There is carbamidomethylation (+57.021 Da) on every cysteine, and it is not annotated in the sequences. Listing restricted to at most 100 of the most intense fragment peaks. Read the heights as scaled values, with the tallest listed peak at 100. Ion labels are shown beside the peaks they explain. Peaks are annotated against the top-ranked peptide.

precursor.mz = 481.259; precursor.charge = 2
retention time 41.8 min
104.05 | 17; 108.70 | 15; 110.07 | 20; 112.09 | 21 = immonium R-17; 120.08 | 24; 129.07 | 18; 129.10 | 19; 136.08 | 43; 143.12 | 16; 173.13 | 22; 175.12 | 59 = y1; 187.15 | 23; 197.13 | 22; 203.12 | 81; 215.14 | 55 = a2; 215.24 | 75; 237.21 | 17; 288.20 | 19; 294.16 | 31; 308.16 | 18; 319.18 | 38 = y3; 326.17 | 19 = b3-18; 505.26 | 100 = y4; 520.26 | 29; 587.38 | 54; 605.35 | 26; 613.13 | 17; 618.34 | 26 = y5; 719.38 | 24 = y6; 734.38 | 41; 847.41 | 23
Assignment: ELTIWSGR
Conf.: 0.99
Modified residues: none
Formula: C43H68N12O13
Calculated monoisotopic mass: 960.5029 Da
Intensity explained: 34%
Cleavages seen: 5 of 7
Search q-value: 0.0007

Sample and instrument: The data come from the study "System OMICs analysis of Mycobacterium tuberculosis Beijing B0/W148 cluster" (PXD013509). Species of origin: Mycobacterium tuberculosis. Proteogenomic and multi-omics characterisation of Mycobacterium tuberculosis strain RUS_B0, a representative of the Beijing B0/W148 cluster, compared with reference strain H37Rv. Label-free proteomics of cultured cells was combined with genome and RNA-seq data to find expression differences, correct gene start sites and identify new genes; the H37Rv proteome came from a separate dataset. Conditions of this sample: material: cells; medium: Middlebrook 7H9 with OADC; extract: whole-cell lysate, in-gel trypsin digest. Proteins were digested with trypsin. The data come from Q Exactive.